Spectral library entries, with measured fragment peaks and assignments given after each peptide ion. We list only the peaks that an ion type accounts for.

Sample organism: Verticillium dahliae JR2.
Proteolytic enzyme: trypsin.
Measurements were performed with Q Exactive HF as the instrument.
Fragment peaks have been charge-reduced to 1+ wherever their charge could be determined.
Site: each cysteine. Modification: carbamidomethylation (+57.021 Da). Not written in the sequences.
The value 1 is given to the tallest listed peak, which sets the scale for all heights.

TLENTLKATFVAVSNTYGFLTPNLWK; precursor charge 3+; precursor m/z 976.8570
* 212.1033  0.093 (internal PN)
* 215.1389  0.096 (b2)
* 216.0979  0.083 (internal NT)
* 285.1196  0.094 (internal SNT-H2O)
* 303.1293  0.138 (internal SNT)
* 325.1871  0.164 (internal PNL)
* 333.1925  0.222 (y2)
* 426.2342  0.058 (internal LTPN)
* 446.2786  0.059 (y3)
* 511.2657  0.069 (internal PNLW)
* 560.3196  0.079 (y4)
* 654.3447  0.100 (b6-H2O)
* 657.3728  1.000 (y5)
* 672.3573  0.093 (b6)
* 740.4033  0.065 (y6-H2O)
* 758.4200  0.529 (y6)
* 954.5195  0.073 (b9-H2O)
* 972.5380  0.117 (b9)
* 1018.5733  0.241 (y8)
* 1075.5923  0.810 (y9)
* 1101.5939  0.152 (b10-H2O)
* 1119.6055  0.181 (b10)
* 1200.6611  0.113 (b11-H2O)
* 1218.6733  0.286 (b11)
* 1238.6553  0.447 (y10)
* 1271.6960  0.195 (b12-H2O)
* 1289.7107  0.408 (b12)
* 1339.6984  0.135 (y11)
* 1388.7783  0.190 (b13)
* 1475.8025  0.083 (b14)
* 1522.7618  0.094 (y13-H2O)
* 1540.7816  0.144 (y13)
* 1672.8926  0.149 (b16-H2O)
* 1690.9062  0.121 (b16)
Match confidence: 99%

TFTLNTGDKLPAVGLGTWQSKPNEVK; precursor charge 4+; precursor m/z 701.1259
* 215.1387  0.071 (internal TL)
* 221.1287  1.000 (a2)
* 246.1812  0.110 (y2)
* 249.1237  0.293 (b2)
* 332.1601  0.128 (b3-H2O)
* 350.1714  0.115 (b3)
* 558.2917  0.086 (y9++)
* 586.3198  0.392 (y5)
* 714.4122  0.130 (y6)
* 771.9174  0.122 (y14++)
* 801.4457  0.234 (y7)
* 929.5065  0.174 (y8)
* 978.4977  0.093 (b9)
* 1091.5756  0.136 (b10)
* 1115.5743  0.178 (y9)
* 1273.6589  0.139 (y11)
* 1386.7356  0.079 (y12)
* 1443.7628  0.251 (y13)
* 1613.8719  0.094 (y15)
* 1710.9189  0.595 (y16)
* 2553.3464  0.118 (y24)
Match confidence: 99%